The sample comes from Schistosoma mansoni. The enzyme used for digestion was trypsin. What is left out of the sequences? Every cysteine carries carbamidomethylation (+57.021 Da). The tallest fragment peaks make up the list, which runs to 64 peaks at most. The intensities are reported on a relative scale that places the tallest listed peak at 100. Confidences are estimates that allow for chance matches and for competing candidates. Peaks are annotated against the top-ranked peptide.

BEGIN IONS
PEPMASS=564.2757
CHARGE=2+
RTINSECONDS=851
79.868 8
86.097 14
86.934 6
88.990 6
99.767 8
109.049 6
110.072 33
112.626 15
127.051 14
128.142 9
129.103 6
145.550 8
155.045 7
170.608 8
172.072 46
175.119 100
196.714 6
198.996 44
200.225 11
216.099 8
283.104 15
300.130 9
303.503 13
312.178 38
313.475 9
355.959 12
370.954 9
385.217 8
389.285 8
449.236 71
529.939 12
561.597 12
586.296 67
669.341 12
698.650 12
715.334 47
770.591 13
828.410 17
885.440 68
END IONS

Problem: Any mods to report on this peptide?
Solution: None.

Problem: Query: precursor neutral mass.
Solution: 1126.537 Da; that is (m/z − 1.00728) times 2.

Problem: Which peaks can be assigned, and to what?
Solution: 86.097 = immonium L/I, 110.072 = immonium H, 155.045 = b2-NH3, 172.072 = b2, 175.119 = y1, 283.104 = b4-NH3, 300.130 = b4, 312.178 = y2, 449.236 = y3, 586.296 = y4, 715.334 = y5, 885.440 = y7

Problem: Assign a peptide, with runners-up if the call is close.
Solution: GNAGLEHHHR 99%